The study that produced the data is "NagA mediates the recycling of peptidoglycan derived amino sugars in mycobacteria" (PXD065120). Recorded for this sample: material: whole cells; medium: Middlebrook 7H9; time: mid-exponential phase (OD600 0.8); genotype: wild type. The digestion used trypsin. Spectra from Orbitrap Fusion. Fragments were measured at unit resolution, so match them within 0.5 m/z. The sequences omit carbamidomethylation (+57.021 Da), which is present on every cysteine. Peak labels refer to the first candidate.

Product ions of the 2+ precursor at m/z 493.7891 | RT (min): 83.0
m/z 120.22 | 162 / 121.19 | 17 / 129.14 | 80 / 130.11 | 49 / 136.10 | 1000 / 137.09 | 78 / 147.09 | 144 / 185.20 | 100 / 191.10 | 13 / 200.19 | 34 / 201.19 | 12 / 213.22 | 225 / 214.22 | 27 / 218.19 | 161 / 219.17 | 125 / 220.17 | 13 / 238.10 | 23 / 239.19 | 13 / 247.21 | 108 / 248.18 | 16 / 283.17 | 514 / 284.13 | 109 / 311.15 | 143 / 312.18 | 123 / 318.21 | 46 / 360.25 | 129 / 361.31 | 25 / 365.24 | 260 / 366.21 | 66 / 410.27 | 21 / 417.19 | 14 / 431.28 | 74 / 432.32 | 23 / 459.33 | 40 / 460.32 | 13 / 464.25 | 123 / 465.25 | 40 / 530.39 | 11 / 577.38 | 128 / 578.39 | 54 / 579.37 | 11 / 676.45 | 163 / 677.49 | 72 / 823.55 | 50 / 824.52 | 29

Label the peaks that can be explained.
y1 147.09 | y2 218.19 | y3 365.24 | y4 464.25 | y5 577.38 | y6 676.45 | y7 823.55 | b2 311.15 | b3 410.27 | y1-H2O 129.14 | y2-H2O 200.19 | a2 283.17 | immonium F 120.22 | y3 M+1 366.21 | y4 M+1 465.25 | y5 M+1 578.39 | y6 M+1 677.49 | y7 M+1 824.52

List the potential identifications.
YFVLVFAK - almost certain, 99%

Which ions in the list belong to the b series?
b2 and b3.

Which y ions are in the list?
y1, y2, y3, y4, y5, y6 and y7.